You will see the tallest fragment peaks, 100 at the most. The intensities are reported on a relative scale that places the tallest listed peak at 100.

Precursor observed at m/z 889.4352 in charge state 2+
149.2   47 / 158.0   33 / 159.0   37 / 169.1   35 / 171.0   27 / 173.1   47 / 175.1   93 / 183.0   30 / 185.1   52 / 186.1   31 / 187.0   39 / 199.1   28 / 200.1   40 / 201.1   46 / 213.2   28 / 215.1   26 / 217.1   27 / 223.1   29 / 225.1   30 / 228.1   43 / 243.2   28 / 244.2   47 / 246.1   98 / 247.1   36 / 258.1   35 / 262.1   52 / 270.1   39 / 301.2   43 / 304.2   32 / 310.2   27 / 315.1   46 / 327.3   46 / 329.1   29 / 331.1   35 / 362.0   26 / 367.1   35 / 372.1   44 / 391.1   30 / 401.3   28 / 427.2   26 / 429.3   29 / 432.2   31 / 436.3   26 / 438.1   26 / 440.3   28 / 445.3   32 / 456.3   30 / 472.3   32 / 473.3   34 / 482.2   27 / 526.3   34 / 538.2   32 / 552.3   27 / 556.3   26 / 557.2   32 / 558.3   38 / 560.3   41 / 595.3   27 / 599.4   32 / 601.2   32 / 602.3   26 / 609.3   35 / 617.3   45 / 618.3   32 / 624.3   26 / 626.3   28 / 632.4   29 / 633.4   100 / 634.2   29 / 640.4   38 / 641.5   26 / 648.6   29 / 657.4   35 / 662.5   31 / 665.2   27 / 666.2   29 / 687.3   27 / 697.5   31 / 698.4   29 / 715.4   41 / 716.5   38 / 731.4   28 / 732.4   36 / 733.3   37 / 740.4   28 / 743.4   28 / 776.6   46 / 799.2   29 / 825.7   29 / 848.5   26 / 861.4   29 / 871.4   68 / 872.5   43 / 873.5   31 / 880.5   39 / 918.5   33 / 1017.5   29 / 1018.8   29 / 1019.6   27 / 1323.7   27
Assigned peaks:
y1	175.1
a2	200.1
y2-NH3	215.1
b2	228.1
b3-NH3	310.2
b3	327.3
b4-H2O	438.1
y4	440.3
b4	456.3
y6	640.4
b7-H2O	743.4
y15++	825.7
parent-H2O++	880.5
y8	918.5
y9	1017.5
Top hit: QVVESSMVYDLSHAGR 0.90
Modifications: none; Molecular formula: C75H120N22O26S; Theoretical neutral mass: 1776.8465 Da; Precursor mass error: +5.3 ppm; Bonds covered: 9 of 15; Protein: Dynein heavy chain, putative (Tb03.27F10.490, Q57WX6); Residues: 2605-2620; Protein's organism: Trypanosoma brucei; Measured neutral mass: 1776.856 Da

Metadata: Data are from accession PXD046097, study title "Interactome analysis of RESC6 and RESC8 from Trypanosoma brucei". Organism: Trypanosoma brucei. Biotin labelling (100 µM, 20 min), mitochondrial isolation, streptavidin bead pulldown, SDS-aided on-bead precipitation and trypsin digestion; nano-LC on a 65 cm CSH C18 column, Orbitrap Fusion Lumos, DDA with HCD and ion trap MS2. Proteolysis: trypsin. Spectra from Orbitrap Fusion Lumos, fragmentation method HCD. Fragments were measured at unit resolution, so match them within 0.5 m/z.